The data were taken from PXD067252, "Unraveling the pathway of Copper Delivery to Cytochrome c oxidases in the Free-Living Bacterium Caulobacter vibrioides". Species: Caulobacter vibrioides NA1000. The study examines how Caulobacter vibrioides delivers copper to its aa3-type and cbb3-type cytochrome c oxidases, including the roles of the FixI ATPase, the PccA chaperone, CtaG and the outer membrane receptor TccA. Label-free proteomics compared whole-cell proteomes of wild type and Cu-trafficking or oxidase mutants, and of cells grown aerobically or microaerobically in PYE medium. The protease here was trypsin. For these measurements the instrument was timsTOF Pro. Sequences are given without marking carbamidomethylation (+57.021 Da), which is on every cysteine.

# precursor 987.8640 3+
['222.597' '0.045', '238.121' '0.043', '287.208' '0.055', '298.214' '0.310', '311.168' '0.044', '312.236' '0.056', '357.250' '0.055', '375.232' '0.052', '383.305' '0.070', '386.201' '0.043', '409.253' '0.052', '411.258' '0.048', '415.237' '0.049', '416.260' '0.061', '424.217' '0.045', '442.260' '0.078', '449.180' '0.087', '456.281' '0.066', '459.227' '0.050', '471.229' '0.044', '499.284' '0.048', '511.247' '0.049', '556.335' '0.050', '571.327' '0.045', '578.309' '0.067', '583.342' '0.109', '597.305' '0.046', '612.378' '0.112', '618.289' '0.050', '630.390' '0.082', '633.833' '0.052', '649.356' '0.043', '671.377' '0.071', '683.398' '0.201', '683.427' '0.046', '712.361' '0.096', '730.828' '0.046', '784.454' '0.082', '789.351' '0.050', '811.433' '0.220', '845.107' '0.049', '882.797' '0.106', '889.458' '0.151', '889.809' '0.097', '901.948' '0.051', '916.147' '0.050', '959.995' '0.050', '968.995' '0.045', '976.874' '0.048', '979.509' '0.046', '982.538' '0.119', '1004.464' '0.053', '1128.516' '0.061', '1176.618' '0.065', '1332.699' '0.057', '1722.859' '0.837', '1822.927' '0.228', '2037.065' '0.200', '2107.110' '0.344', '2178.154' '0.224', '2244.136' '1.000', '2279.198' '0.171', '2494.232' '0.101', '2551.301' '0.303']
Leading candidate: VVVIGSGATAATLVPNIAGDCEHVTLLQR
Confidence in the match: very likely, 90%
PTMs: only the fixed ones | Chemical formula: C128H217N37O41S | Calculated mass: 2960.5753 Da | Precursor error: -1.7 ppm | Bonds covered: 11 of 28 | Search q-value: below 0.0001
Fragment assignments: y3+ = 416.260 | y5+ = 630.390 | y9++ = 578.309 | y15+ = 1722.859 | y19+ = 2107.110 | y20+ = 2178.154 | y21+ = 2279.198 | y24+ = 2494.232 | y25+ = 2551.301 | y26++ = 1332.699 | b3+ = 298.214 | b7+ = 612.378 | b8+ = 683.398 | b9+ = 784.454 | TLLQ internal = 456.281